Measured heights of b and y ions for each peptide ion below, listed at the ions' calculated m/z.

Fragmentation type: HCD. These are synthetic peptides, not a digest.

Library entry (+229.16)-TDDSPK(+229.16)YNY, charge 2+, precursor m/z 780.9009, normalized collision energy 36
561.272 = 100 b3
1000.530 = 53 y6
913.498 = 35 y5
446.245 = 34 b2
648.304 = 27 b4
690.364 = 25 b8^2
551.811 = 23 b6^2
633.343 = 17 b7^2
1115.557 = 15 y7
1230.584 = 11 y8
331.218 = 10 b1
816.445 = 5 y4
745.357 = 3 b5

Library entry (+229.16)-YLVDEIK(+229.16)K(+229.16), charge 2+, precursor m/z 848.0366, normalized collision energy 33
720.413 = 100 b4
488.334 = 94 y4^2
393.234 = 91 b1
506.318 = 77 b2
975.660 = 71 y4
1090.687 = 51 y5
376.276 = 46 y1
605.386 = 45 b3
849.456 = 40 b5
846.618 = 35 y3
1189.756 = 33 y6
1302.840 = 30 y7
660.402 = 28 b7^2
651.924 = 24 y7^2
545.847 = 19 y5^2
962.540 = 16 b6
1319.797 = 12 b7
595.381 = 10 y6^2

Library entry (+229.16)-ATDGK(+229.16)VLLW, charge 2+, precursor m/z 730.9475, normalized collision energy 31
628.903 = 100 b8^2
572.361 = 83 b7^2
517.282 = 36 b3
515.818 = 33 b6^2
944.613 = 31 y6
301.207 = 16 b1
1160.688 = 11 y8
466.284 = 9 b5^2
402.255 = 4 b2
1059.640 = 4 y7
205.097 = 3 y1
318.181 = 3 y2
931.561 = 3 b5
1143.714 = 3 b7
574.303 = 2 b4
1030.630 = 2 b6

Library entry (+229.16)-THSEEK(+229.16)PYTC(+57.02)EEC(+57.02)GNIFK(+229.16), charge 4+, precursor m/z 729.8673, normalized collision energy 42
523.344 = 100 y2
376.276 = 63 y1
585.830 = 62 b6^2
390.889 = 14 b6^3
468.277 = 14 b2
636.428 = 13 y3
331.218 = 12 b1
715.888 = 12 b8^2
813.394 = 10 b5
910.948 = 7 b11^2
555.309 = 6 b3
766.411 = 6 b9^2
807.493 = 6 y5
342.679 = 5 b4^2
684.351 = 5 b4
975.469 = 5 b12^2
234.642 = 4 b2^2
278.158 = 4 b3^2
407.201 = 4 b5^2
423.240 = 4 b7^3
477.594 = 4 b8^3
634.356 = 4 b7^2
846.427 = 4 b10^2
750.471 = 3 y4
511.277 = 2 b9^3
607.635 = 2 b11^3
967.523 = 2 y6
262.176 = 1 y2^2
1170.652 = 1 b6

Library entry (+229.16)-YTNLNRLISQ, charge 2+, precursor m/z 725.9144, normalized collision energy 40
608.324 = 100 b3
496.280 = 94 b6^2
393.234 = 65 b1
721.408 = 65 b4
234.108 = 54 y2
1058.595 = 37 y9
147.076 = 35 y1
835.451 = 35 b5
494.281 = 32 b2
957.548 = 22 y8
552.822 = 20 b7^2
652.880 = 18 b9^2
730.421 = 13 y6
616.378 = 11 y5
843.505 = 11 y7
347.193 = 5 y3

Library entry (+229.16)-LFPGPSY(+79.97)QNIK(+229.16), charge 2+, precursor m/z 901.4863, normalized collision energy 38
343.254 = 100 b1
490.323 = 61 b2
376.276 = 43 y1
1312.650 = 15 y9
489.360 = 13 y2
603.403 = 12 y3
656.829 = 10 y9^2
644.397 = 9 b4
731.461 = 7 y4
1158.576 = 7 y7
579.792 = 5 y7^2
587.375 = 3 b3
608.302 = 3 y8^2
730.363 = 3 y10^2
1061.523 = 3 y6
828.482 = 2 b6
974.491 = 2 y5
1199.570 = 2 b8
1459.718 = 2 y10
1071.511 = 1 b7

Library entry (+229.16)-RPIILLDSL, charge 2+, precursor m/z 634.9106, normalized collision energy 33
525.847 = 100 b7^2
569.363 = 23 b8^2
468.334 = 17 b6^2
411.792 = 14 b5^2
219.134 = 12 y2
355.250 = 4 b4^2
386.271 = 4 b1
822.576 = 4 b5
1050.687 = 4 b7
132.102 = 3 y1
935.660 = 3 b6
334.161 = 2 y3
709.492 = 2 b4
1137.719 = 1 b8

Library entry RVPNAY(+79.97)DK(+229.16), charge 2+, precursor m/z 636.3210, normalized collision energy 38
256.177 = 100 b2
376.276 = 68 y1
1016.465 = 64 y6
896.366 = 30 b7
508.736 = 28 y6^2
805.369 = 17 y4
1115.534 = 13 y7
467.272 = 12 b4